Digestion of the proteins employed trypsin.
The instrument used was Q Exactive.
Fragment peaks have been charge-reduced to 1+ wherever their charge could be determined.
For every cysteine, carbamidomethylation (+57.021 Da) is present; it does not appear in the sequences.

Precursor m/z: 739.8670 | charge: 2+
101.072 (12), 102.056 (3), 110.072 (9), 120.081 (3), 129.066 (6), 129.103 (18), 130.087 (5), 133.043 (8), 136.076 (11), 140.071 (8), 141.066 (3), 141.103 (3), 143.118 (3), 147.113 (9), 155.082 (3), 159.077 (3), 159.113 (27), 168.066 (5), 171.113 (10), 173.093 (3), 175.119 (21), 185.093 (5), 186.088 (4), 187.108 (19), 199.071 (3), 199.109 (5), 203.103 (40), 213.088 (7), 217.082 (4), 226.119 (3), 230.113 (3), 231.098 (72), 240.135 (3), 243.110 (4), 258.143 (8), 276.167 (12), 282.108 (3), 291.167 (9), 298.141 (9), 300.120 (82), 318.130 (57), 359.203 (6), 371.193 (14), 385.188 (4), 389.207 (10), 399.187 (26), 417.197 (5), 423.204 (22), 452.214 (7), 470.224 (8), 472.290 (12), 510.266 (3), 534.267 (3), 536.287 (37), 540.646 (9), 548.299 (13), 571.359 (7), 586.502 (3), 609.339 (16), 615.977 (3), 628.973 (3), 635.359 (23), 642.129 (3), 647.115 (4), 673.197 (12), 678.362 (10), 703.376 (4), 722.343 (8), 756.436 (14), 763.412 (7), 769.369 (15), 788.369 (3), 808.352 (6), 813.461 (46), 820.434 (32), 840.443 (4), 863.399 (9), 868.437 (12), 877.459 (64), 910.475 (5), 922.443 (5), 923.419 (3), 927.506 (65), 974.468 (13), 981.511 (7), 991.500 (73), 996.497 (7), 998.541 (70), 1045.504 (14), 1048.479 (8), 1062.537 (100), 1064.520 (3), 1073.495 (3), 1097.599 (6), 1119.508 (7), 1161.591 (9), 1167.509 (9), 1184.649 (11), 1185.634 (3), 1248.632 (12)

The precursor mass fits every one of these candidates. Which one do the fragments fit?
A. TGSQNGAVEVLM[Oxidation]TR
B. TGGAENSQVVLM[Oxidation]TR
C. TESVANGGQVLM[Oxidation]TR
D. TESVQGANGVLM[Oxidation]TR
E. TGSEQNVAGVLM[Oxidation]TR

Answer: C
b and y ions with a match: 6 for A, 6 for B, 15 for C, 12 for D and 7 for E.

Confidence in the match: confident
Labelled peaks: 101.072 [Q immonium]; 102.056 [E immonium]; 143.118 [int VA-CO]; 159.113 [int SV-CO]; 171.113 [int VA]; 175.119 [y1]; 186.088 [int AN]; 187.108 [int SV]; 199.071 [int ES-H2O]; 203.103 [a2]; 213.088 [b2-H2O]; 217.082 [int ES]; 231.098 [b2]; 240.135 [int SVA-H2O]; 243.110 [int ANG]; 258.143 [int SVA]; 276.167 [y2]; 300.120 [b3-H2O]; 318.130 [b3]; 359.203 [y3-CH4SO]; 399.187 [b4-H2O]; 417.197 [b4]; 423.204 [y3]; 470.224 [b5-H2O]; 472.290 [y4-CH4SO]; 536.287 [y4]; 571.359 [y5-CH4SO]; 635.359 [y5]; 756.436 [y7-CH4SO]; 763.412 [y6]; 813.461 [y8-CH4SO]; 820.434 [y7]; 877.459 [y8]; 927.506 [y9-CH4SO]; 974.468 [y9-NH3]; 991.500 [y9]; 998.541 [y10-CH4SO]; 1045.504 [y10-NH3]; 1062.537 [y10]; 1161.591 [y11]; 1248.632 [y12]